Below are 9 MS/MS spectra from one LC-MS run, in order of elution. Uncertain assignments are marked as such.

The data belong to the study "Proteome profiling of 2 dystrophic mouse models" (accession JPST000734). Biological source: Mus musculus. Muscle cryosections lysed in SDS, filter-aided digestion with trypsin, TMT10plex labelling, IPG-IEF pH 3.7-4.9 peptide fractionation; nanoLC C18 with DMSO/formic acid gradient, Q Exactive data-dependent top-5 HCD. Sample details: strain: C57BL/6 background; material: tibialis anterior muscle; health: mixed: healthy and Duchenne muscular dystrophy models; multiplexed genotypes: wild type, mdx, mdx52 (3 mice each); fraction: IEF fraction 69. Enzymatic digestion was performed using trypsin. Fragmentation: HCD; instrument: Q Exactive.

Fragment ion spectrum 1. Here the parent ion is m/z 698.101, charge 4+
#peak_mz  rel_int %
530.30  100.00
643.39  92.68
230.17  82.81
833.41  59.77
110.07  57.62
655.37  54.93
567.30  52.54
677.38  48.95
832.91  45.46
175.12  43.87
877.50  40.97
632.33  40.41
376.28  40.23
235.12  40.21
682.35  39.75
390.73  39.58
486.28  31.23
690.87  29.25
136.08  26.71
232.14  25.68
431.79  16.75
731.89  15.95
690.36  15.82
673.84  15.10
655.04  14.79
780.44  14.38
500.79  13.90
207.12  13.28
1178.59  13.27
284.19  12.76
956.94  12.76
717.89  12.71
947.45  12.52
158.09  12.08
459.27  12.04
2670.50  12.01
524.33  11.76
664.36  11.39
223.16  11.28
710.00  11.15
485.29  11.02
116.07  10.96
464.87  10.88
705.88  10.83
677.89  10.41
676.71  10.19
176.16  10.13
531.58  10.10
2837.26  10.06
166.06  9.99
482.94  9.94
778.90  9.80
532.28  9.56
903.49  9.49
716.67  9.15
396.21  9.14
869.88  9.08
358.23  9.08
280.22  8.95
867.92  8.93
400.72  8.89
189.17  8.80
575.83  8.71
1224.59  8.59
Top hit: no peptide assigned

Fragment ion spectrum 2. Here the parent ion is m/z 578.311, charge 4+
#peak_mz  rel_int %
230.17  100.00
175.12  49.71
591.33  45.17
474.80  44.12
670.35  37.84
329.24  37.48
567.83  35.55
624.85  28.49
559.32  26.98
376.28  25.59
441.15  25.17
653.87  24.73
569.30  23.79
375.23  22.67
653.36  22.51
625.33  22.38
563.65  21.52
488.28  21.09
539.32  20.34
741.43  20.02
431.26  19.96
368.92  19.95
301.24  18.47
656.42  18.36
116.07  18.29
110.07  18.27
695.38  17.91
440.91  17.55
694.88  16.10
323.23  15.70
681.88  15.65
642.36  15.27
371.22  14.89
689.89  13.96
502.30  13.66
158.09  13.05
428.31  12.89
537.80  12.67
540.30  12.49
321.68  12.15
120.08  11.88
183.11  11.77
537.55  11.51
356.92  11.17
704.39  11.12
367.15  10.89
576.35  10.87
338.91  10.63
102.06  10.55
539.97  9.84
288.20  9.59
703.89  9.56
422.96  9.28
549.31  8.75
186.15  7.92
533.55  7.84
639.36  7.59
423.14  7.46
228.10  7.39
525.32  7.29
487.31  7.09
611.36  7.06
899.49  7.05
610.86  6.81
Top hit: [+229.1629]-VFDK[+229.1629]EGN[+0.9840]GK[+100.0160]VMGAELR as its M+1 isotope, 85%; or [+229.1629]-VFDK[+229.1629]EGNGK[+100.0160]VMGAELR as its M+2 isotope, 5%
Deamidation and a 13C precursor both add about 1 Da.
Stretches of unproven order: F2-D3, N7-G12, A13-E14
Assigned peaks (first sequence): 102.06 is immonium E, 120.08 is immonium F, 158.09 is y1-NH3, 175.12 is y1, 230.17 is tag ion, 288.20 is y2, 301.24 is a1, 329.24 is b1, 474.80 is b4^2, 488.28 is y4, 539.32 is b5^2, 559.32 is b6-NH3^2, 567.83 is b6^2, 591.33 is b3

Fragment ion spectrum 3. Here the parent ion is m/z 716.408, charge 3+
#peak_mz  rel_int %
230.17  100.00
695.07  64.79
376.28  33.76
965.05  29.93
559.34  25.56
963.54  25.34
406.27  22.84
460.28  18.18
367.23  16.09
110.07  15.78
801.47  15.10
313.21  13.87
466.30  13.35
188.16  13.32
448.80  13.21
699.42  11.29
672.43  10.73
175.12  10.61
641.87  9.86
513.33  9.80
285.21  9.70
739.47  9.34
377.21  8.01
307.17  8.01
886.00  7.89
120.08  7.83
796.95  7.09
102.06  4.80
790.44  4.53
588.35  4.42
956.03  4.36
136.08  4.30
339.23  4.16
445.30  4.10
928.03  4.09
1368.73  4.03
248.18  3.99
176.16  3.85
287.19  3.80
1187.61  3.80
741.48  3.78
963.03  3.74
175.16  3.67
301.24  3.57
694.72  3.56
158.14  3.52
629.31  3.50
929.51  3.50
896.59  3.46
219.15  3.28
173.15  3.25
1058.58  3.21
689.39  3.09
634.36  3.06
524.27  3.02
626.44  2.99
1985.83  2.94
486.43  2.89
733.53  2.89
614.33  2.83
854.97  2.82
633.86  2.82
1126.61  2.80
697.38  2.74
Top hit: [+229.1629]-M[+15.9949]FVLEQEEYK[+229.1629]K[+229.1629], 99%
Stretches of unproven order: V3-E5, Q6-E7
Assigned peaks: 102.06 is immonium E, 120.08 is immonium F, 136.08 is immonium Y, 230.17 is tag ion, 376.28 is y1, 377.21 is b1, 448.80 is y3^2, 460.28 is b2-CH4SO, 513.33 is y4^2, 524.27 is b2, 559.34 is b3-CH4SO, 641.87 is y6^2, 672.43 is b4-CH4SO, 695.07 is p-CH4SO^3, 697.38 is y7-H2O^2, 733.53 is y2, 801.47 is b5-CH4SO, 886.00 is y10^2, 896.59 is y3, 1058.58 is b7-CH4SO, 1187.61 is b8-CH4SO

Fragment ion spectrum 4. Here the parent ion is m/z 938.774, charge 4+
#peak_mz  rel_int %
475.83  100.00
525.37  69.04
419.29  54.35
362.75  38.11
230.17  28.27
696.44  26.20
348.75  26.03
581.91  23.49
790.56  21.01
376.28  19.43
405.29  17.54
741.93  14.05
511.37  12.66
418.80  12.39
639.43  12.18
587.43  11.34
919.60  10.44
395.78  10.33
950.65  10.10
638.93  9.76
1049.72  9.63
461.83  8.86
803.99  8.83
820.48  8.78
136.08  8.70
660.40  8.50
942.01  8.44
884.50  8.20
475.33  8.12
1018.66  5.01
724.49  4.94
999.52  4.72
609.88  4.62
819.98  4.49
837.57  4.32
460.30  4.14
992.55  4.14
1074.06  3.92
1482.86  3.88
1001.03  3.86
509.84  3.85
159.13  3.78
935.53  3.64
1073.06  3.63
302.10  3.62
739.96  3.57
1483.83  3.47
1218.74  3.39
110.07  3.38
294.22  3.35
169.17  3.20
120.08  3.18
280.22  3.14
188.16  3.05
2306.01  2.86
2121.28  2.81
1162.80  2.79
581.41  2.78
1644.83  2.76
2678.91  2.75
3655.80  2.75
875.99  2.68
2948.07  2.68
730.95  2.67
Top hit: [+229.1629]-K[+229.1629]HILVINDSQFDDEGVYTAEVEGK[+229.1629]K[+229.1629] as its M+1 isotope, 99%
Stretches of unproven order: G15-V16, A19-E20, G23-K24
Assigned peaks: 110.07 is immonium H, 120.08 is immonium F, 136.08 is immonium Y, 230.17 is tag ion, 294.22 is b1^2, 302.10 is int(DEG), 362.75 is b2^2, 376.28 is y1, 395.78 is y3^2, 419.29 is b3^2, 460.30 is y4^2, 475.83 is b4^2, 509.84 is y5^2, 525.37 is b5^2, 581.91 is b6^2, 587.43 is b1, 609.88 is y7^2, 638.93 is b7^2, 639.43 is b7^2 iso1, 660.40 is y8^2, 696.44 is b8^2, 724.49 is b2, 730.95 is b9-H2O^2, 739.96 is b9^2, 741.93 is y9^2, 790.56 is y3, 803.99 is b10^2, 819.98 is y11^2, 820.48 is y11^2 iso1, 837.57 is b3, 875.99 is y12-NH3^2, 884.50 is y12^2, 919.60 is y4, 942.01 is y13^2, 950.65 is b4, 992.55 is b13^2, 999.52 is y14^2, 1018.66 is y5, 1049.72 is b5, 1073.06 is y15^2, 1162.80 is b6, 1218.74 is y7, 1482.86 is y9

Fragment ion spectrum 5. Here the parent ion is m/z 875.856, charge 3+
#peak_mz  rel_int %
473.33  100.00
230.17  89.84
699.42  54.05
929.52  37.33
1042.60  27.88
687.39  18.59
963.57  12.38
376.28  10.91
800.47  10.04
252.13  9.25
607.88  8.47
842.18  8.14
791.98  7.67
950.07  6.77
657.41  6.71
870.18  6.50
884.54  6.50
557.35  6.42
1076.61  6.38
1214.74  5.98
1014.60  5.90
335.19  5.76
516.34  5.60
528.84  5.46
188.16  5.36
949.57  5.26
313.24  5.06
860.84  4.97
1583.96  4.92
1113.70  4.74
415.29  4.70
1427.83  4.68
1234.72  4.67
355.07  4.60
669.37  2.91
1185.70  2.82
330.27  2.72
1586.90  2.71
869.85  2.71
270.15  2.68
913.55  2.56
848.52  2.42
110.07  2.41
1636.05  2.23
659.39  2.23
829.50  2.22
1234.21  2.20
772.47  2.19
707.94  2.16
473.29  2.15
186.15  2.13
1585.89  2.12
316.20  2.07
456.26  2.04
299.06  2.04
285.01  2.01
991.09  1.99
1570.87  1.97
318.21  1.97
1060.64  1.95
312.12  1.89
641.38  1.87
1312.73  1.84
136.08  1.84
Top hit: [+229.1629]-AGTK[+100.0160]IELPATVTGK[+229.1629]PEPK[+229.1629] as its M+1 isotope, 90%
Stretches of unproven order: A1-K4, P8-A9, P15-E16
Assigned peaks: 230.17 is tag ion, 252.13 is int(PAT-H2O), 270.15 is int(PAT), 335.19 is b4-H2O^2, 376.28 is y1, 415.29 is int(GK[+229.1629]), 456.26 is b6-H2O^2, 473.33 is y2, 516.34 is int(TGK[+229.1629]), 528.84 is y5^2, 557.35 is y6^2, 607.88 is y7^2, 641.38 is int(GK[+229.1629]PE), 657.41 is y8^2, 659.39 is a4, 669.37 is b4-H2O, 687.39 is b4, 699.42 is y4, 707.94 is y9^2, 772.47 is a5, 791.98 is y11^2, 800.47 is b5, 848.52 is y12^2, 869.85 is p-NH3^3, 870.18 is p-NH3^3 iso1, 929.52 is b6, 963.57 is b14^2, 1014.60 is a7, 1042.60 is b7, 1076.61 is b16^2, 1113.70 is y6, 1214.74 is y7

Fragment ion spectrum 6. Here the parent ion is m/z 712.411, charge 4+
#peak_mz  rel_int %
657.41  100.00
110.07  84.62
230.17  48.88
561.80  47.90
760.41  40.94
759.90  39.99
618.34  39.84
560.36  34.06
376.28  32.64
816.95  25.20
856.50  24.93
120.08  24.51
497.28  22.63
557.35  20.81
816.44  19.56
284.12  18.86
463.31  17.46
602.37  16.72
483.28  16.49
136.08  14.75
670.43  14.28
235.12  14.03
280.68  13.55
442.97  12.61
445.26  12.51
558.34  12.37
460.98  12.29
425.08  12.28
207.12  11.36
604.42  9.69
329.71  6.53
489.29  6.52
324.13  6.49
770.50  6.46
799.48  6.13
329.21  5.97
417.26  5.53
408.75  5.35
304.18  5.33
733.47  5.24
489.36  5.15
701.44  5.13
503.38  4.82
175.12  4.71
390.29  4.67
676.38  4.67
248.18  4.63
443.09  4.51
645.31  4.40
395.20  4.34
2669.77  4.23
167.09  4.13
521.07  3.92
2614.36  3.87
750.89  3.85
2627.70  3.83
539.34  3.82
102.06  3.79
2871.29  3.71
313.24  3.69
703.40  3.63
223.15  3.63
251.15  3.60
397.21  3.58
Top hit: [+229.1629]-VK[+100.0160]LEGHELPADLPPHLIPPSK[+229.1629] as its M+1 isotope, 90%
Stretches of unproven order: V1-K2, P9-D11, P13-L16
Assigned peaks: 102.06 is immonium E, 110.07 is immonium H, 207.12 is int(PH-CO), 223.15 is y2-H2O^2, 230.17 is tag ion, 235.12 is int(PH), 251.15 is int(HL), 280.68 is y3^2, 284.12 is int(PAD), 324.13 is int(EGH), 329.21 is y4^2, 329.71 is y4^2 iso1, 376.28 is y1, 397.21 is int(LPAD), 445.26 is int(LPPH), 463.31 is y2, 497.28 is b6^2, 539.34 is b2-H2O, 557.35 is b2, 558.34 is int(PPHLI), 560.36 is y3, 561.80 is b7^2, 618.34 is b8^2, 657.41 is y4, 670.43 is b3, 759.90 is b11^2, 760.41 is b11^2 iso1, 770.50 is y5, 799.48 is b4, 816.44 is b12^2, 816.95 is b12^2 iso1, 856.50 is b5

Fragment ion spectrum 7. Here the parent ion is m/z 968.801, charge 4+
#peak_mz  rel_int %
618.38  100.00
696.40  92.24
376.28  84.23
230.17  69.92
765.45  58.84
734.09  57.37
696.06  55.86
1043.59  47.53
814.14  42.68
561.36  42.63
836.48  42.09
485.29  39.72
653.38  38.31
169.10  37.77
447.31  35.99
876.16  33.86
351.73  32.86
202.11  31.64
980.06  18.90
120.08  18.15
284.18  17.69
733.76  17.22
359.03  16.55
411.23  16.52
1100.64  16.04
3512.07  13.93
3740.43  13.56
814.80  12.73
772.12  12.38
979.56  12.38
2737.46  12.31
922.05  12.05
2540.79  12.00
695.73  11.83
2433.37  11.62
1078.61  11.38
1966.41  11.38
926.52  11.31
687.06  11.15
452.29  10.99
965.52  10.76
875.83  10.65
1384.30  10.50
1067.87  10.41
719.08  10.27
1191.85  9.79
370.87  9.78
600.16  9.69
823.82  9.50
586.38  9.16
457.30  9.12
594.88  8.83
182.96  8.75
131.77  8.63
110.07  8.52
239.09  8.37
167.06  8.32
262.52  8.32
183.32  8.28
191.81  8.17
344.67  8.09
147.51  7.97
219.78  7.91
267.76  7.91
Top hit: [+229.1629]-K[+229.1629]DQTPGK[+229.1629]GTLEDQIIQANPALEAFGNAK[+229.1629] as its M+1 isotope, 98%
Stretches of unproven order: K1-D2, Q3-E11, I15-Q16, A17-N18, P19-A20
Assigned peaks: 120.08 is immonium F, 169.10 is int(PA), 230.17 is tag ion, 351.73 is b2^2, 376.28 is y1, 411.23 is int(PALE), 447.31 is y2, 561.36 is y3, 618.38 is y4, 653.38 is b12^3, 696.06 is b13^3, 696.40 is b13^3 iso1, 733.76 is b14^3, 734.09 is b14^3 iso1, 765.45 is y5, 814.14 is b16^3, 836.48 is y6, 875.83 is b18^3, 876.16 is b18^3 iso1, 922.05 is b11^2, 965.52 is y7, 979.56 is b12^2, 980.06 is b12^2 iso1, 1043.59 is b13^2, 1078.61 is y8

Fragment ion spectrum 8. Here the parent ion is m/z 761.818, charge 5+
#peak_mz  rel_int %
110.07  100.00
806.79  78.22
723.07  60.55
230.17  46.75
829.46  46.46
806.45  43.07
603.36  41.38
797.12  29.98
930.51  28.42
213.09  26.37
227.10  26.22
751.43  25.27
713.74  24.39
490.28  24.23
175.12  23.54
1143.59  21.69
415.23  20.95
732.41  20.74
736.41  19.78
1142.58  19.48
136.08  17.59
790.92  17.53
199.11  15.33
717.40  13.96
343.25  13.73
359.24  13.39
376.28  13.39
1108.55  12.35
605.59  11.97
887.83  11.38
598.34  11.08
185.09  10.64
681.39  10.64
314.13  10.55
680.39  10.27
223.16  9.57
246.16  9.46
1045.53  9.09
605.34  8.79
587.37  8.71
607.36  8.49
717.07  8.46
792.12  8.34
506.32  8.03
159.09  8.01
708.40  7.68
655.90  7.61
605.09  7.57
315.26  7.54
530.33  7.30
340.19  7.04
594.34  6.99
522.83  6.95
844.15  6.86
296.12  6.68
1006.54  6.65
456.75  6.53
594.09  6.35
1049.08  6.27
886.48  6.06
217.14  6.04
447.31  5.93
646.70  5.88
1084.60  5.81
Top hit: [+229.1629]-LYTEAWDK[+229.1629]DK[+229.1629]TQIHIMPDTPEIMLAR as its M+2 isotope, 98%
Stretches of unproven order: A5-D7, K8-D9, I13-H14
Assigned peaks: 110.07 is immonium H, 136.08 is immonium Y, 159.09 is immonium W, 175.12 is y1, 185.09 is int(PD-CO), 199.11 is int(TP), 213.09 is int(PD), 227.10 is int(PE), 230.17 is tag ion, 246.16 is y2, 296.12 is int(PDT-H2O), 314.13 is int(PDT), 315.26 is a1, 340.19 is int(PEI), 343.25 is b1, 359.24 is y3, 415.23 is y7^2, 456.75 is y8-H2O^2, 490.28 is y4, 506.32 is b2, 587.37 is int(K[+229.1629]TQ), 603.36 is y5, 607.36 is b3, 646.70 is b10^3, 680.39 is b11^3, 723.07 is b12^3, 732.41 is y6, 736.41 is b4, 790.92 is b9^2, 806.45 is b14^3, 806.79 is b14^3 iso1, 829.46 is y7, 844.15 is b15^3, 887.83 is b16^3, 930.51 is y8, 1045.53 is y9, 1108.55 is b7, 1142.58 is y10, 1143.59 is y10 iso1

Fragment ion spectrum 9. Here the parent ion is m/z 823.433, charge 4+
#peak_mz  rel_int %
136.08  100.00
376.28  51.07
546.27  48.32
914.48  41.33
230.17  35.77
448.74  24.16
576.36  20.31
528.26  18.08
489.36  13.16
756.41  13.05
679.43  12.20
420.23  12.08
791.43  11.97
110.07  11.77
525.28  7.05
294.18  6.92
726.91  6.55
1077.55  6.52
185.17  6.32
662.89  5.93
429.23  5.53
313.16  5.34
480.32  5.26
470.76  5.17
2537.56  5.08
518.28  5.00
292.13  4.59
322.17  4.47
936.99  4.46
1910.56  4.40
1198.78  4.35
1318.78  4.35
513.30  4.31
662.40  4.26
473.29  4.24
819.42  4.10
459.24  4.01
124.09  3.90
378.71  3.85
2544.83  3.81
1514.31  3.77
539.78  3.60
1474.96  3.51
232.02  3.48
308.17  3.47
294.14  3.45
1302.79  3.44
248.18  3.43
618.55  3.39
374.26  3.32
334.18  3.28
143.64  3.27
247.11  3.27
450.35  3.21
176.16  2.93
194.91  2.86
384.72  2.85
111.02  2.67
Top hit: [+229.1629]-DGGSPITGYLVEYQEEGDK[+229.1629]DW[+3.9949]IK[+229.1629], 90%
Stretches of unproven order: D1-G3, P5-I6, T7-G8, L10-E12, Y13-Q14, G17-D18, K19-D20
Assigned peaks: 136.08 is immonium Y, 230.17 is tag ion, 292.13 is int(YQ), 334.18 is int(GYL), 376.28 is y1, 459.24 is b3, 473.29 is int(DK[+229.1629]), 489.36 is y2, 518.28 is a4, 528.26 is b4-H2O, 546.27 is b4, 576.36 is y5^2, 662.40 is y7^2, 679.43 is y3, 726.91 is y8^2, 756.41 is b6, 791.43 is y9^2, 914.48 is b8, 936.99 is y11^2, 1077.55 is b9